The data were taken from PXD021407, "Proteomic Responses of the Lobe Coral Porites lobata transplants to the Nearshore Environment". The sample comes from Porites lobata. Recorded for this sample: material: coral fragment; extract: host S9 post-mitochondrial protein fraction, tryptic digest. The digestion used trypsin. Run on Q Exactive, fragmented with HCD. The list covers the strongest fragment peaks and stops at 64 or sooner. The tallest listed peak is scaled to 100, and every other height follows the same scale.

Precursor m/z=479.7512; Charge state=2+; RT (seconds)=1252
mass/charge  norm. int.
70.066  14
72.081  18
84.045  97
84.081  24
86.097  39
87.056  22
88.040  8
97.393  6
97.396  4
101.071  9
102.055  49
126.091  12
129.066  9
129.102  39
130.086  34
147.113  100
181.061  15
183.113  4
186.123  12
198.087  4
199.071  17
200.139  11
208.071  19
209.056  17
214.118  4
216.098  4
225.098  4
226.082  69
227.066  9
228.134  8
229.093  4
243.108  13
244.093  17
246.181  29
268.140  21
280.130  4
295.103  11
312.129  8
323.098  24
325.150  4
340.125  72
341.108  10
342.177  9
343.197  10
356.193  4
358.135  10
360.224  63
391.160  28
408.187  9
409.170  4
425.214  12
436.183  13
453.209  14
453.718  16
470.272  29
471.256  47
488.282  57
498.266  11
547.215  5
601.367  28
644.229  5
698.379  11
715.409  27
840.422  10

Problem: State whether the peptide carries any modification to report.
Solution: Nope.

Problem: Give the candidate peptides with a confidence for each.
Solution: ENNLQNVK, 0.99

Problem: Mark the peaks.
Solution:
* 147.113 = y1
* 246.181 = y2
* 360.224 = y3
* 488.282 = y4
* 601.367 = y5
* 715.409 = y6
* 244.093 = b2
* 358.135 = b3
* 129.102 = y1-18
* 130.086 = y1-17
* 343.197 = y3-17
* 470.272 = y4-18
* 471.256 = y4-17
* 698.379 = y6-17
* 226.082 = b2-18
* 227.066 = b2-17
* 340.125 = b3-18
* 341.108 = b3-17
* 453.209 = b4-18
* 102.055 = a1
* 216.098 = a2
* 186.123 = NV-28 internal
* 200.139 = NL-28 internal
* 214.118 = NV internal
* 228.134 = NL internal
* 229.093 = NN internal
* 243.108 = QN internal
* 342.177 = NNL internal
* 356.193 = NLQ internal
* 72.081 = immonium V
* 84.045 = immonium E-18
* 84.081 = immonium K-17
* 86.097 = immonium L/I
* 87.056 = immonium N
* 101.071 = immonium Q

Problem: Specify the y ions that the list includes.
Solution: y1, y2, y3, y4, y5 and y6.

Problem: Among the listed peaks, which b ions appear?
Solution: b2 and b3.

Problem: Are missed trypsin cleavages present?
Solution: No site was missed.

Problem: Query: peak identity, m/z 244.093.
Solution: The ion observed at m/z 244.093 is b2. It represents the first 2 residues (EN), charge 1+.